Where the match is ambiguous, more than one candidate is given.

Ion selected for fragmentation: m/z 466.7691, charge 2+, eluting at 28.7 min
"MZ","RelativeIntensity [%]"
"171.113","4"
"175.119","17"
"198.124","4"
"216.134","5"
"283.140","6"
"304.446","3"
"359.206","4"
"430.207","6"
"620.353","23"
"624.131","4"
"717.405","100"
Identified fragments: 175.119 = y1 | 198.124 = b2-H2O | 216.134 = b2 | 283.140 = int(PGQ) | 359.206 = y6++ | 430.207 = int(PGQF) | 620.353 = y5 | 717.405 = y6
Peptide call: SKPGQFIR [90%]
Modifications: none
Error: -0.3 ppm
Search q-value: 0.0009
Protein match: Na(+)/H(+) exchange regulatory cofactor NHE-RF (NHERF1, F7C1X7)
Position in protein: 201-208

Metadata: The sample was obtained from Equus caballus. Cleaved with trypsin. Fragmentation by HCD.